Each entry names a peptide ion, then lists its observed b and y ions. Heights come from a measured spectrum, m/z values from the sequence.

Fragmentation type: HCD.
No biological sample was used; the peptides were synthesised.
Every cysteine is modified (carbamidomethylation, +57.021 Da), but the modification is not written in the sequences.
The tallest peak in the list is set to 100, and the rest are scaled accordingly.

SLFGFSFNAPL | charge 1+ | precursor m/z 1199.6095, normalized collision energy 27
(201.123,7%) b2
(229.155,42%) y2
(300.192,11%) y3
(348.192,3%) b3
(405.213,13%) b4
(552.282,15%) b5
(639.314,14%) b6
(786.382,6%) b7
(900.425,12%) b8
(971.462,100%) b9
(999.493,4%) y9

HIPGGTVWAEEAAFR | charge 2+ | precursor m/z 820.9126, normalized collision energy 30
(175.119,2%) y1
(251.150,63%) b2
(322.187,1%) y2
(393.224,1%) y3
(464.262,3%) y4
(593.304,2%) y5
(662.362,1%) b7
(695.841,17%) y13^2
(722.347,2%) y6
(752.383,3%) y14^2
(793.384,4%) y7
(919.478,1%) b9
(979.463,6%) y8
(1078.532,2%) y9
(1179.579,1%) y10
(1236.601,1%) y11
(1293.622,2%) y12
(1390.675,100%) y13
(1503.759,1%) y14

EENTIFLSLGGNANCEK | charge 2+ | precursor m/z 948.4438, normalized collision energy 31
(147.113,6%) y1
(259.092,18%) b2
(276.155,4%) y2
(373.135,15%) b3
(436.186,26%) y3
(474.183,31%) b4
(525.238,5%) y10^2
(550.229,29%) y4
(587.267,8%) b5
(621.266,23%) y5
(734.336,5%) b6
(735.309,11%) y6
(792.331,31%) y7
(847.420,2%) b7
(849.352,96%) y8
(934.452,2%) b8
(962.436,39%) y9
(1049.468,100%) y10
(1162.552,49%) y11
(1309.620,93%) y12
(1422.705,12%) y13
(1523.752,2%) y14

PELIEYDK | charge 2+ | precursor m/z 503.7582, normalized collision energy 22
(147.113,13%) y1
(227.103,78%) b2
(262.140,7%) y2
(340.187,30%) b3
(425.203,16%) y3
(453.271,8%) b4
(455.232,1%) y7^2
(554.246,22%) y4
(582.313,9%) b5
(667.330,33%) y5
(745.377,2%) b6
(780.414,100%) y6
(860.404,11%) b7
(909.456,45%) y7

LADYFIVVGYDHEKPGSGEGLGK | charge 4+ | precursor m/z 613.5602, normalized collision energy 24
(147.113,1%) y1
(185.128,82%) b2
(204.134,2%) y2
(300.155,42%) b3
(317.218,1%) y3
(374.240,3%) y4
(399.207,2%) y12^3
(401.209,9%) y9^2
(437.549,1%) y13^3
(463.219,7%) b4
(465.256,2%) y10^2
(491.904,3%) y14^3
(503.282,1%) y5
(510.911,9%) y15^3
(529.777,2%) y11^2
(543.934,19%) y16^3
(560.304,1%) y6
(576.957,30%) y17^3
(583.294,2%) b15^3
(598.307,8%) y12^2
(602.302,1%) b16^3
(610.287,18%) b5
(614.651,38%) y18^3
(647.336,1%) y7
(655.820,6%) y13^2
(663.674,56%) y19^3
(704.357,1%) y8
(718.029,28%) y20^3
(723.371,7%) b6
(737.352,12%) y14^2
(756.371,100%) y21^3
(765.863,92%) y15^2
(769.043,1%) b22^3
(780.050,44%) y22^3
(801.410,12%) y9
(815.397,86%) y16^2
(822.440,4%) b7
(864.931,89%) y17^2
(921.473,38%) y18^2
(929.505,1%) y10
(978.529,1%) b9
(995.007,18%) y19^2
(1058.548,1%) y11
(1068.008,1%) b20^2
(1076.539,1%) y20^2
(1195.607,1%) y12

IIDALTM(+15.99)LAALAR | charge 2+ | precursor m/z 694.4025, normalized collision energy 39
(175.119,50%) y1
(227.175,48%) b2
(246.156,19%) y2
(342.202,100%) b3
(359.240,19%) y3
(413.239,37%) b4
(430.277,36%) y4
(431.744,3%) y8^2
(501.314,54%) y5
(526.324,2%) b5
(614.398,49%) y6
(627.371,3%) b6
(761.434,22%) y7
(862.482,46%) y8
(975.566,14%) y9
(1046.603,12%) y10
(1161.630,33%) y11
(1274.714,4%) y12